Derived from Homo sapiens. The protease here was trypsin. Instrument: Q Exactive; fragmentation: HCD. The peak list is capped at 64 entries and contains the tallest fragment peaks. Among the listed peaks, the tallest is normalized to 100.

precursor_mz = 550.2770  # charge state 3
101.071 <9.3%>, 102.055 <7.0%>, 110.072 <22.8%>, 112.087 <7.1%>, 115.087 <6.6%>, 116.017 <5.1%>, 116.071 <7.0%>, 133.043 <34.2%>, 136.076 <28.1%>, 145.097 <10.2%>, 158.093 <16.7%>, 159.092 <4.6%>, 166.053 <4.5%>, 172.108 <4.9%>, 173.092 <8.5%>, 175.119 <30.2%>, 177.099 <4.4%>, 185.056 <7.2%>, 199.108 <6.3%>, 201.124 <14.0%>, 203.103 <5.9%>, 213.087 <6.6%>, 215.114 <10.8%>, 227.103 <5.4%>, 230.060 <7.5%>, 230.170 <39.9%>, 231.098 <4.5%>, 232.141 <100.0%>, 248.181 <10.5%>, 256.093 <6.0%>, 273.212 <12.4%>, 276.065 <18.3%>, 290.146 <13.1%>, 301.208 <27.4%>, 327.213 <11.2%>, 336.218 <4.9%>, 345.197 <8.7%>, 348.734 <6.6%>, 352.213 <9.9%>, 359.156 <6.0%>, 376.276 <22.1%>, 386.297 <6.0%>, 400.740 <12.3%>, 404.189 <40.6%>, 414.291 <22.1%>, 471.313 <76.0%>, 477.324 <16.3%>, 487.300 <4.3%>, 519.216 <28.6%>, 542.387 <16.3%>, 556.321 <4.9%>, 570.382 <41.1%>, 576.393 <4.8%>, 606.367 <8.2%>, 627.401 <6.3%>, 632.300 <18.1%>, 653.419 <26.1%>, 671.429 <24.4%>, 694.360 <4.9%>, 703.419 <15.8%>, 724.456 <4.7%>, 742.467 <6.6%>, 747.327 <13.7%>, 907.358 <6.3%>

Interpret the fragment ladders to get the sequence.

Since the precursor at m/z 550.2770 has charge 3+, its neutral mass is 1647.809 Da.

y ladder, read from the C-terminal end, beginning with water plus a proton (19.018):
y1 175.119: +156.101 = R
y2 232.141: +57.022 = G
y4 404.189: +172.048 = tentatively D + G, order unknown
y5 519.216: +115.027 = D
y6 632.300: +113.084 = L/I
y7 747.327: +115.027 = D
y8 907.358: +160.031 = C(+57.02)
Step from the final y ion to the whole peptide (MH+): 741.46 = a gap, not read here

Series: b; read from: N-terminus; start: a proton (1.007):
b1 301.208: +300.201 = A with the terminal +229.16
b2 414.291: +113.083 = L/I
b3 471.313: +57.022 = G
b4 570.382: +99.069 = V
b5 671.429: +101.047 = T
b6 742.467: +71.038 = A

Partial sequence: [+229.1629]-ALGVTAC[+57.0215]DLD(172.048 Da)GR. L is written for L/I.

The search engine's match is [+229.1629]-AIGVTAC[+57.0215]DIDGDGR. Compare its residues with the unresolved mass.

172.048 = GD (calculated 172.048)
Total: 1647.809 Da calculated, 1647.809 Da from the precursor.

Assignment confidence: 99%
Explained peaks: y2 at 232.14, b3 at 471.31, b4 at 570.38, y4 at 404.19, intact tag at 230.17, imm(C(cam)) at 133.04, y1 at 175.12, y5 at 519.22, b1 at 301.21, b5-18 at 653.42, b5 at 671.43, b2 at 414.29, C[+57.0215]D internal at 276.07, y6 at 632.30, y1-17 at 158.09, a4 at 542.39, VT internal at 201.12, y7 at 747.33, a1 at 273.21, y2-17 at 215.11, TA-28 internal at 145.10, TA internal at 173.09, imm(R-17) at 112.09, b6 at 742.47, y8 at 907.36, a2 at 386.30, b6-18 at 724.46